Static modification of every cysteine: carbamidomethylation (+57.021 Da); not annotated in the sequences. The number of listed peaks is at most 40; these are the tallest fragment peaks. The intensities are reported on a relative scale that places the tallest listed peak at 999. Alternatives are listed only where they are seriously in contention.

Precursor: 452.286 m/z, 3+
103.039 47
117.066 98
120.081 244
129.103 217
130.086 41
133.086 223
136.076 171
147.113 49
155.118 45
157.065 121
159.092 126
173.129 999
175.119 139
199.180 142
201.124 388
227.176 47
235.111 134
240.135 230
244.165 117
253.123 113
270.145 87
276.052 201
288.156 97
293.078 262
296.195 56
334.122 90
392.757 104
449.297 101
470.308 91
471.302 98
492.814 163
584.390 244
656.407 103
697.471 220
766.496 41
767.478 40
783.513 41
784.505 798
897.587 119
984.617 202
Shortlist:
1. GSILSLSLLRAPK (confidence 99%)
Modifications: none
Formula: C61H111N17O17
Calculated monoisotopic mass: 1353.8344 Da
Matched intensity: 46%
Backbone bonds with an ion: 8 of 12
Source protein: Alpha-mannosidase 2C1 (MAN2C1, Q9NTJ4)
Protein positions: 879-891
Protein's organism: Homo sapiens
Measured neutral mass: 1353.836 Da
What each peak is:
147.11	y1
244.17	y2
471.30	y4
584.39	y5
697.47	y6
784.51	y7
392.76	y7++
897.59	y8
449.30	y8++
984.62	y9
492.81	y9++
129.10	y1-H2O
130.09	y1-NH3
766.50	y7-H2O
767.48	y7-NH3
240.14	b3-H2O
117.07	a2
270.15	int SLS-H2O
288.16	int SLS
470.31	int SLLR

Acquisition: The sample was obtained from Homo sapiens. Conditions of this sample: material: peripheral blood mononuclear cells; treatment: inflammatory stimulation; extract: cytoplasmic protein fraction; method: Q Exactive, shotgun LC-MS/MS. The protease used was trypsin. Fragmentation method: HCD.